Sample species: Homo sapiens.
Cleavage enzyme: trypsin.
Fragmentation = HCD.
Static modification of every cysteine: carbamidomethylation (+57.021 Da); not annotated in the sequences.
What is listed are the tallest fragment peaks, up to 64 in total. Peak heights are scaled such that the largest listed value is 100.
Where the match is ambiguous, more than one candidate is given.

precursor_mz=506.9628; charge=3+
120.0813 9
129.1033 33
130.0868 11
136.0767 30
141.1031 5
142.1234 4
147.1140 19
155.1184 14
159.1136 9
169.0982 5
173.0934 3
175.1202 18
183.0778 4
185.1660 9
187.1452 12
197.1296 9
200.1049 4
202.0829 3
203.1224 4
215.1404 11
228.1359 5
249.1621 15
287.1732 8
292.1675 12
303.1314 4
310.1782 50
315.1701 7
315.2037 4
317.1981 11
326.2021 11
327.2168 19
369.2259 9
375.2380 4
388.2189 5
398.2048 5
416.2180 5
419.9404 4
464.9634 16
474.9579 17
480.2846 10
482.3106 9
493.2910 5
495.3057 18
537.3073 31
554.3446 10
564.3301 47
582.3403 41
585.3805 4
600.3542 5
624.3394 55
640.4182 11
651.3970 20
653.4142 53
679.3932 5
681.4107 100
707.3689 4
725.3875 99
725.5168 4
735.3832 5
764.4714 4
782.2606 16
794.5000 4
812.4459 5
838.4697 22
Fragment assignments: 147.1140: y1 +K, 310.1782: y2 +Y, 480.2846: y4 +GI, 537.3073: y5 +G, 624.3394: y6 +S, 725.3875: y7 +T, 838.4697: y8 +I, 327.2168: b2 +[Acetyl]-RK, 495.3057: b4 +PA, 582.3403: b5 +S, 681.4107: b6 +V, 794.5000: b7 +I, 129.1033: y1-H2O, 130.0868: y1-NH3, 292.1675: y2-H2O, 564.3301: b5-H2O, 554.3446: a5, 653.4142: a6, 141.1031: internal-PA-CO, 169.0982: internal-PA, 187.1452: internal-IT-CO, 197.1296: internal-IT-H2O, 202.0829: internal-SGG, 215.1404: internal-IT, 228.1359: internal-GGI, 303.1314: internal-TSGG, 315.1701: internal-SGGI, 136.0767: imm. Y
Best hit: [Acetyl]-RKPASVITSGGIYK [high, 98%]
Calculated mass: 1517.8566 Da
Share of listed intensity explained: 72%
Observed mass: 1517.867 Da